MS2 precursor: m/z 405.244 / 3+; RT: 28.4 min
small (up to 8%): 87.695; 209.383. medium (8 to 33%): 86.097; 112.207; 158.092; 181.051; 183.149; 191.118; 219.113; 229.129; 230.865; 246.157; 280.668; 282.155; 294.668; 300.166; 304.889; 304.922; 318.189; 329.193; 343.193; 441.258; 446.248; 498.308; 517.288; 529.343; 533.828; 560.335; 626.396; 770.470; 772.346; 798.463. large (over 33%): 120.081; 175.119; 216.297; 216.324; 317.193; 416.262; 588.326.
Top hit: FAARAAPIVAAR
Conf.: 99%
PTMs: none | Formula: C55H92N18O13 | Calculated monoisotopic mass: 1212.7091 Da | Bonds covered: 10 of 11 | From protein: Larval cuticle protein A2B (HERILL_LOCUS6310, A0A7R8YT67)
Identified fragments:
* 416.262 = y4
* 120.081 = Imm-F
* 588.326 = b6
* 317.193 = y3
* 175.119 = y1
* 533.828 = y11 2+
* 343.193 = b7 2+
* 498.308 = y10 2+
* 529.343 = y5
* 770.470 = a8
* 798.463 = b8
* 560.335 = a6
* 626.396 = y6
* 229.129 = y2-NH3
* 294.668 = b6 2+
* 517.288 = b5
* 246.157 = y2
* 300.166 = y3-NH3
* 158.092 = y1-NH3
* 446.248 = b4
* 191.118 = a2
* 219.113 = b2
* 86.097 = Imm-L/I

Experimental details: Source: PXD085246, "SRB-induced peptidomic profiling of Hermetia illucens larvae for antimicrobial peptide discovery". This sample is of Hermetia illucens origin. The study looks for antimicrobial peptides that black soldier fly larvae make when challenged with the sulfate-reducing bacterium Desulfovibrio vulgaris. Fifth-instar larvae injected with D. vulgaris were compared with untreated control larvae by peptidomics, and upregulated peptides were screened as antimicrobial candidates. Recorded for this sample: material: whole larvae; time: fifth-instar larvae, 24 h after challenge; treatment: untreated control; extract: 8 M urea lysate, ultrafiltration filtrate (peptides). Prep note: protease digestion skipped. Data were collected with HCD fragmentation on Q Exactive HF-X.